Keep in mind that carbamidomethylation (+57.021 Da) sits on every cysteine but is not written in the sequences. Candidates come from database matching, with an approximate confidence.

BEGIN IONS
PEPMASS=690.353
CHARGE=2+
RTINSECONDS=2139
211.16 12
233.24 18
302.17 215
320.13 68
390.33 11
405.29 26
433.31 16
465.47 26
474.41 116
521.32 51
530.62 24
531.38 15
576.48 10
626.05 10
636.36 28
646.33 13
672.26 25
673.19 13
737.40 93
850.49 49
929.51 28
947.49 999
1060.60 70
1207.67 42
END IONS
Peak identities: y3 +SQR at 390.33; y4 +M at 521.32; y5 +D at 636.36; y6 +T at 737.40; y7 +L at 850.49; y8 +P at 947.49; y8++ at 474.41; y9 +L at 1060.60; y10 +F at 1207.67; b3 +ATF at 320.13; b4 +L at 433.31; y8-H2O at 929.51; y8-H2O++ at 465.47; b3-H2O at 302.17; a4 at 405.29
Call: ATFLPLTDMSQR
Chance of being right: 99%
Elemental formula: C60H98N16O19S
Calculated mass: 1378.6915 Da
Matched intensity: 93%
Cleavages seen: 8 of 11
Order not fixed by the main ion series: A1-T2, S10-R12

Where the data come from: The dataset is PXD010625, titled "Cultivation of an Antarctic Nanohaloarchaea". Recorded for this sample: run type: fraction series; organism: Candidatus Nanohaloarchaeum antarcticus with Halorubrum lacusprofundi (enrichment co-culture); material: cells (whole cell protein extract); extract: SDS-PAGE gel slice, in-gel trypsin digest; fraction: gel slice 175-315 kDa. Proteolysis: trypsin. The peptides were measured on Orbitrap Fusion Lumos. Fragment masses are of low resolution, good to about 0.5 m/z.